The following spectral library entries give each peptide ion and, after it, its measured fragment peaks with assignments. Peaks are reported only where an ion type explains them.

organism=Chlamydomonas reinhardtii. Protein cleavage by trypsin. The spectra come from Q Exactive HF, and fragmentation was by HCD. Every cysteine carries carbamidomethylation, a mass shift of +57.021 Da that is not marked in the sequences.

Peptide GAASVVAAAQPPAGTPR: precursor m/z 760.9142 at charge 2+
695.383 [100] [y7];
1036.556 [51] [y11];
965.513 [36] [y10];
894.478 [35] [y9];
1135.618 [34] [y12];
368.194 [25] [b5-H2O];
269.124 [24] [b4-H2O];
823.442 [22] [y8];
297.156 [21] [AQP internal];
467.262 [20] [b6-H2O];
200.103 [13] [b3];
439.227 [11] [y9-NH3^2];
272.171 [11] [y2];
538.297 [9] [b7-H2O];
386.204 [9] [b5];
678.357 [9] [y7-NH3];
677.372 [9] [y7-H2O];
129.066 [9] [b2];
271.140 [8] [AAQ internal];
806.413 [8] [y8-NH3];
287.135 [8] [b4];
609.334 [8] [b8-H2O];
323.172 [7] [QPP internal];
510.264 [7] [y11-NH3^2];
175.119 [7] [y1];
342.177 [6] [AAAQ internal];
598.331 [6] [y6];
556.310 [6] [b7];
226.118 [5] [QP internal];
394.207 [5] [AQPP internal];
805.430 [4] [y8-H2O];
627.345 [4] [b8];
485.273 [4] [b6]
Estimated probability: 0.99

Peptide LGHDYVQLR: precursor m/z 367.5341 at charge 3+
175.119 [100] [y1];
136.076 [84] [immonium Y];
416.262 [80] [y3];
110.072 [57] [immonium H];
253.093 [50] [HD internal];
288.203 [47] [y2];
399.235 [44] [y3-NH3];
195.088 [42] [GH internal];
158.093 [40] [y1-NH3];
423.198 [34] [b4];
310.115 [23] [GHD internal];
586.261 [23] [b5];
793.419 [22] [y6];
167.093 [17] [GH-CO internal];
101.071 [17] [immonium Q];
143.118 [16] [a2];
308.171 [12] [b3];
271.176 [11] [y2-NH3];
678.393 [11] [y5];
558.270 [11] [a5];
515.326 [10] [y4];
473.177 [9] [GHDY internal];
398.254 [9] [y3-H2O];
112.087 [8] [immonium R-NH3];
776.389 [7] [y6-NH3];
405.187 [7] [b4-H2O]
Estimated probability: 0.99

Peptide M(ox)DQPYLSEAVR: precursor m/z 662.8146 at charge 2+
934.498 [100] [y8];
175.119 [74] [y1];
136.076 [71] [immonium Y];
101.071 [49] [immonium Q];
263.069 [26] [b2];
674.379 [25] [y6];
391.127 [24] [b3];
1045.532 [19] [y9-NH3];
345.224 [18] [y3]
Estimated probability: 0.98

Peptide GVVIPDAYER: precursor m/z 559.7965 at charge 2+
750.341 [100] [y6];
256.165 [74] [b3];
538.261 [46] [y4];
157.097 [36] [b2];
129.102 [31] [a2];
211.144 [29] [IP internal];
175.119 [27] [y1];
375.675 [24] [y6^2];
185.165 [18] [VI-CO internal];
863.419 [13] [y7];
653.286 [12] [y5];
136.076 [10] [immonium Y];
962.490 [9] [y8];
284.124 [8] [PDA internal];
733.321 [6] [y6-NH3];
213.160 [4] [VI internal];
213.086 [4] [PD internal];
369.251 [3] [b4];
185.090 [3] [PD-CO internal];
183.150 [3] [IP-CO internal]
Estimated probability: 0.99

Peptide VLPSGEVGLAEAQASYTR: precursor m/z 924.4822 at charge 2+
1166.580 [100] [y11];
371.156 [72] [PSGE internal];
996.473 [68] [y9];
1265.648 [36] [y12];
796.394 [32] [y7];
470.223 [32] [PSGEV internal];
818.402 [31] [y16^2];
185.165 [31] [a2];
185.092 [24] [PS internal];
1109.559 [21] [y10];
1635.801 [19] [y16];
343.161 [17] [GEVG internal];
242.113 [16] [PSG internal];
1451.707 [16] [y14];
597.299 [15] [y5];
526.262 [13] [y4];
725.356 [13] [y6];
157.097 [13] [VG internal];
213.159 [13] [b2];
1538.749 [13] [y15];
527.246 [12] [PSGEVG internal];
175.119 [11] [y1];
224.103 [8] [PSG-H2O internal];
583.307 [8] [b6];
439.228 [8] [y3];
1394.687 [8] [y13];
274.102 [7] [SGE internal];
276.167 [7] [y2];
286.139 [7] [GEV internal];
373.171 [6] [SGEV internal];
509.234 [5] [y4-NH3];
259.140 [4] [y2-NH3];
809.398 [4] [y16-H2O^2];
874.947 [3] [y17^2];
555.312 [3] [a6];
229.118 [3] [EV internal];
187.071 [3] [GE internal];
682.379 [3] [b7]
Estimated probability: 0.99

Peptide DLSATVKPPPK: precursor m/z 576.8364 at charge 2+
201.123 [100] [a2];
438.271 [71] [y4];
229.118 [31] [b2];
129.102 [20] [y1-H2O];
298.140 [16] [b3-H2O];
341.218 [16] [y3];
766.482 [13] [y7];
244.166 [13] [y2];
924.550 [12] [y9];
462.779 [11] [y9^2];
147.113 [10] [y1];
316.151 [10] [b3];
566.367 [10] [y5];
837.520 [9] [y8];
131.082 [7] [SA-CO internal];
420.262 [6] [y4-H2O];
130.087 [6] [y1-NH3];
159.077 [6] [SA internal];
665.433 [6] [y6];
453.772 [5] [y9-H2O^2];
383.745 [5] [y7^2];
369.179 [5] [b4-H2O];
242.113 [5] [SAT-H2O internal];
323.208 [5] [y3-H2O];
226.155 [4] [y2-H2O];
195.113 [4] [PP internal];
260.124 [4] [SAT internal];
419.261 [4] [y8^2];
470.224 [3] [b5-H2O];
569.292 [3] [b6-H2O];
410.256 [2] [y8-H2O^2]
Estimated probability: 0.99